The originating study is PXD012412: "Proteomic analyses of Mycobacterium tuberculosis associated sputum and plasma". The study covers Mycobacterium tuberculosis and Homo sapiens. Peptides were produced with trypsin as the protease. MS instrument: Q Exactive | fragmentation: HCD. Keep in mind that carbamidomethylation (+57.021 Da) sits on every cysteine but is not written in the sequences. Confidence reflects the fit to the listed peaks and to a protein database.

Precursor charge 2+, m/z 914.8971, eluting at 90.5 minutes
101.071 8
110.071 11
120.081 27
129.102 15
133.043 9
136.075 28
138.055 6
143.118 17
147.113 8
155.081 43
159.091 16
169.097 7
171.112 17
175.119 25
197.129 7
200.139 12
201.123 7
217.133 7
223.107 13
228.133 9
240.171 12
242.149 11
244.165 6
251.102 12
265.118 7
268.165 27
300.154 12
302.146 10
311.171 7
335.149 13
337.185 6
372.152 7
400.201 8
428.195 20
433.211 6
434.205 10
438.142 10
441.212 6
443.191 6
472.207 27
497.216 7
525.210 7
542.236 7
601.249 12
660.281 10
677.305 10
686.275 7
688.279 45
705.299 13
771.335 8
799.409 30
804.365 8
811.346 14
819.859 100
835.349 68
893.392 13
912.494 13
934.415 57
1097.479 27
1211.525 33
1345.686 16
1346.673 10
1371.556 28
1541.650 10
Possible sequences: {"(+43.01)-FPGLCNYVFSEHCR": 0.85}
Modified residues: carbamylation on the N-terminus; Molecular formula: C80H113N23O23S2; Monoisotopic mass: 1827.7821 Da; Explained intensity: 66%; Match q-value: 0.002; Protein: Mucin-5B (MUC5B, Q9HC84); Organism: Homo sapiens
Peak annotations: 175.119 -> y1, 335.149 -> y2, 472.207 -> y3, 601.249 -> y4, 688.279 -> y5, 835.349 -> y6, 934.415 -> y7, 1097.479 -> y8, 1211.525 -> y9, 1371.556 -> y10, 686.275 -> y10^2, 1541.650 -> y12, 771.335 -> y12^2, 819.859 -> y13^2, 811.346 -> y13-NH3^2, 143.118 -> int. GL-CO, 155.081 -> int. PG, 171.112 -> int. GL, 268.165 -> int. PGL, 428.195 -> int. PGLC, 438.142 -> int. CNY, 542.236 -> int. PGLCN, 705.299 -> int. PGLCNY, 110.071 -> immonium H, 120.081 -> immonium F, 133.043 -> immonium C(cam), 136.075 -> immonium Y